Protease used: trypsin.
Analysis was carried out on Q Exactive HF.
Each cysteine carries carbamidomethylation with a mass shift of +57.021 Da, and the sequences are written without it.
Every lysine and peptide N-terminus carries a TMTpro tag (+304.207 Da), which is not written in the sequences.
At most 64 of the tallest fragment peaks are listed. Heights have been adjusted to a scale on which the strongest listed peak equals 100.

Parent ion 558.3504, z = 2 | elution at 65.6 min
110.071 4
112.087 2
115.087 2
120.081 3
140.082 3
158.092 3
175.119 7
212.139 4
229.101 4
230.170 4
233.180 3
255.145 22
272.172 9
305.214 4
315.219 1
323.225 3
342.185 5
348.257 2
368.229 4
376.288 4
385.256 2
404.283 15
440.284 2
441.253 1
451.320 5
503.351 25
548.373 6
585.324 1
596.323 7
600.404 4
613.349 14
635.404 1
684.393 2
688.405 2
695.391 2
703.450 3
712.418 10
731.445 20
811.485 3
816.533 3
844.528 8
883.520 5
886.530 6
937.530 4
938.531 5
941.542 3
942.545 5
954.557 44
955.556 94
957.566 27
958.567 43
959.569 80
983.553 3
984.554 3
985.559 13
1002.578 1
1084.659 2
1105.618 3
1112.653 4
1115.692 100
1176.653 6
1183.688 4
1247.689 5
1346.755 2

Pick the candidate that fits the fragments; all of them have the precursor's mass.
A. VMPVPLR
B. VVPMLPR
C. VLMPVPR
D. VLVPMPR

B = VVPMLPR.

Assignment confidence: near certain, 99%
Peak identities:
* 175.12 = y1
* 272.17 = y2
* 385.26 = y3
* 613.35 = y5
* 712.42 = y6
* 404.28 = b1
* 503.35 = b2
* 600.40 = b3
* 731.45 = b4
* 844.53 = b5
* 158.09 = y1-NH3
* 255.15 = y2-NH3
* 368.23 = y3-NH3
* 596.32 = y5-NH3
* 695.39 = y6-NH3
* 376.29 = a1
* 703.45 = a4
* 816.53 = a5
* 1115.69 = precursor
* 342.19 = internal PML
* 441.25 = internal VPML
* 112.09 = immonium R-NH3
* 305.21 = cleaved tag